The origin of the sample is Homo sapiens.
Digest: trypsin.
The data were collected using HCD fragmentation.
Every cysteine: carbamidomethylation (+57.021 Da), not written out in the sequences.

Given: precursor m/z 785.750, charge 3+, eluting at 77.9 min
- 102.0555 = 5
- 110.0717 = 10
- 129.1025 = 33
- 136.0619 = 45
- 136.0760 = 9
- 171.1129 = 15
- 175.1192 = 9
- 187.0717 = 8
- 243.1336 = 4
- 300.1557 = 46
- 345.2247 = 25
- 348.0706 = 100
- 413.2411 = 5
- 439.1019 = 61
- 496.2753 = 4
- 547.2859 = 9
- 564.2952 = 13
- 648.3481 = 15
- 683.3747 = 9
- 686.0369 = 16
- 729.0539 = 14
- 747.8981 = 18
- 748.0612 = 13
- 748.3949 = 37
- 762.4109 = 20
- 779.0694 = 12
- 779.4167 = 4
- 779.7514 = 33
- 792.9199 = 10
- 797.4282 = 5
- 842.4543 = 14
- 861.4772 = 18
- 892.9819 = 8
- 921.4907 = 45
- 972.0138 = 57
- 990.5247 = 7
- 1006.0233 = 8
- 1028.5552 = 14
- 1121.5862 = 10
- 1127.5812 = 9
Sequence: LGELTGTVKESLHEVSKSDLGR
Assignment confidence: probable
Monoisotopic mass: 2354.2442 Da | Backbone bonds with an ion: 16 of 21 | Protein match: Mitochondrial import inner membrane translocase subunit TIM44 (TIMM44, O43615) | Protein positions: 122-143 | Organism: Homo sapiens | Observed mass: 2354.228 Da
Marked peaks:
175.1192 y1
345.2247 y3
547.2859 y5
762.4109 y7
861.4772 y8
990.5247 y9
1127.5812 y10
564.2952 y10(2+)
792.9199 y14(2+)
842.4543 y15(2+)
892.9819 y16(2+)
921.4907 y17(2+)
972.0138 y18(2+)
686.0369 y19(3+)
729.0539 y20(3+)
1121.5862 y21(2+)
748.0612 y21(3+)
171.1129 b2
300.1557 b3
413.2411 b4
1028.5552 b10
683.3747 b13(2+)
747.8981 b14(2+)
797.4282 b15(2+)
1006.0233 b19(2+)
496.2753 b5-H2O
779.7514 prec-H2O(3+)
187.0717 int(GE)
243.1336 int(EL)
102.0555 imm E
110.0717 imm H